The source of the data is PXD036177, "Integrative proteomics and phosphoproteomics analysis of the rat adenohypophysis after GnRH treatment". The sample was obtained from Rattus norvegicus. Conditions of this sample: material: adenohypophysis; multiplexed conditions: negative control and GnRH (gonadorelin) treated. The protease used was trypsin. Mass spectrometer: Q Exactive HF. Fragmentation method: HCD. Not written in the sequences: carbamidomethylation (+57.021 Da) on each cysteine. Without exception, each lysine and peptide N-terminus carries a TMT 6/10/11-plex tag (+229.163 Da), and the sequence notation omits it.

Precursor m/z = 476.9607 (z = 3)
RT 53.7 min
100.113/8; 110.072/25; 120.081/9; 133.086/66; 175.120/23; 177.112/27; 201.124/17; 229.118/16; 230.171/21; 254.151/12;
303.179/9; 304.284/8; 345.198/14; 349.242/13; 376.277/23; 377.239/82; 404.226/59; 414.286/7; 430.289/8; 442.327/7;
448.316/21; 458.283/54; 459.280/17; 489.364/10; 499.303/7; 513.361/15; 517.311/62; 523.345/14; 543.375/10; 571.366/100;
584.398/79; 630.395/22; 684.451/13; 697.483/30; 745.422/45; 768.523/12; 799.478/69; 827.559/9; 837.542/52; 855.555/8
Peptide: DLLIDILTQR - 99%
Chemical formula: C61[13C]4H114N15[15N]O19 | Calculated monoisotopic mass: 1427.8551 Da | Matched intensity: 50% | Backbone bonds with an ion: 9 of 9 | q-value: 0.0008 | Neutral mass: 1427.860 Da | Residues whose order the peaks leave open: none
Identified fragments: 571.366 b3; 799.478 b5; 517.311 y4; 404.226 y3; 458.283 b2; 745.422 y6; 175.120 y1; 630.395 y5; 230.171 cleaved tag; 201.124 internal-ID-CO; 229.118 internal-ID; 345.198 b1; 684.451 b4; 543.375 a3; 303.179 y2; 430.289 a2; 499.303 y4-H2O